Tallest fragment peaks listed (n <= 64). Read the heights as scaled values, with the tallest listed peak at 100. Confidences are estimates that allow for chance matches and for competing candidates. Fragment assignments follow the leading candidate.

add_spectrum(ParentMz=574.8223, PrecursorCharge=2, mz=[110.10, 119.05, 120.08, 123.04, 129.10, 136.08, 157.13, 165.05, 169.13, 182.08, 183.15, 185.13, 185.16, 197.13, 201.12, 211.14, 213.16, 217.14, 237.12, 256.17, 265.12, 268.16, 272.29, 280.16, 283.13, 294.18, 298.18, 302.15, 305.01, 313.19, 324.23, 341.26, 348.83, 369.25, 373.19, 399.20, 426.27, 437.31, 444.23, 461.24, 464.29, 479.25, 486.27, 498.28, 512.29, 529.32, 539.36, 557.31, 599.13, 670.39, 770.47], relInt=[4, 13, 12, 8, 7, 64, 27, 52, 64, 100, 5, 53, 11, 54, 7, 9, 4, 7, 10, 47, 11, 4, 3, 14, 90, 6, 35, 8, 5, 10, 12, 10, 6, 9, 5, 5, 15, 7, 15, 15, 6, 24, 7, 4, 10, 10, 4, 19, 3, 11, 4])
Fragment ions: 182.08 -> y1, 283.13 -> y2, 479.25 -> y4, 185.13 -> b2, 256.17 -> b3, 369.25 -> b4, 557.31 -> b6, 670.39 -> b7, 265.12 -> y2-H2O, 461.24 -> y4-H2O, 157.13 -> a2, 341.26 -> a4, 529.32 -> a6, 169.13 -> internal PV-CO, 183.15 -> internal LP-CO, 197.13 -> internal PV, 201.12 -> internal VT, 211.14 -> internal LP, 268.16 -> internal GLP, 280.16 -> internal PVT-H2O, 298.18 -> internal PVT, 302.15 -> internal LMG, 373.19 -> internal ALMG, 136.08 -> immonium Y
Candidates, best first: {"LAALMGLPVTY": 0.98}
Modified residues: none; Monoisotopic mass: 1147.6311 Da; Error: -0.9 ppm; Protein: Transketolase (tkt, P45694); Position in protein: 447-457; Species: Bacillus subtilis; Specificity: one end was not made by the enzyme; Order taken from the database: L1-A2, M5-G6, P8-V9

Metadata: Material from Bacillus subtilis subsp. subtilis str. 168 was analysed. Sample details: strain: 168. Proteolytic enzyme: trypsin. The measurements were made on Q Exactive.